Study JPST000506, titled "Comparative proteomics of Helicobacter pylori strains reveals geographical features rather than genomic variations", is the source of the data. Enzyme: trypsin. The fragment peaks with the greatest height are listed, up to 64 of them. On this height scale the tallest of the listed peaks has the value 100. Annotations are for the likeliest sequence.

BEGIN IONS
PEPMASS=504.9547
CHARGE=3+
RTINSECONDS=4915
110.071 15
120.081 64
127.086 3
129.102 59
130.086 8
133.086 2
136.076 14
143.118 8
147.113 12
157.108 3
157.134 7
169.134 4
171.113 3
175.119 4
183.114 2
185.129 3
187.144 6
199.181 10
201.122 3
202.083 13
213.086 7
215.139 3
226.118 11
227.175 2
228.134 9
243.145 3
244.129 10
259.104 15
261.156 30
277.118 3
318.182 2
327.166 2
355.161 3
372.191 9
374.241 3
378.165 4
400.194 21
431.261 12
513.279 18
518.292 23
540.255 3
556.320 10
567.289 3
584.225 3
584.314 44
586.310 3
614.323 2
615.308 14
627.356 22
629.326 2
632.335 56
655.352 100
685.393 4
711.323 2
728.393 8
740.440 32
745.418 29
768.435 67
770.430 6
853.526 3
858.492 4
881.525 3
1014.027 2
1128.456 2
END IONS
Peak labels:
655.352 → b6
768.435 → b7
129.102 → y1-H2O
632.335 → y6
584.314 → b5
740.440 → a7
261.156 → y2
745.418 → y7
518.292 → y5
627.356 → a6
400.194 → b3
513.279 → b4
259.104 → NSG internal
615.308 → y6-NH3
202.083 → NS internal
147.113 → y1
431.261 → y4
199.181 → LI-CO internal
556.320 → a5
244.129 → y2-NH3
372.191 → INSG internal
228.134 → IN internal
143.118 → GI-CO internal
130.086 → y1-NH3
728.393 → y7-NH3
157.134 → IA-CO internal
567.289 → b5-NH3
243.145 → y2-H2O
171.113 → GI internal
185.129 → IA internal
853.526 → a8
374.241 → y3
881.525 → b8
227.175 → LI internal
614.323 → y6-H2O
Proposed peptide: RNEIAALINSGINK
Match probability: 99%
Mods: none
Elemental formula: C64H113N21O21
Monoisotopic mass: 1511.8420 Da
Precursor error: +0.2 ppm
Intensity explained: 78%
Neutral mass: 1511.842 Da
Order not shown by the fragments: R1-E3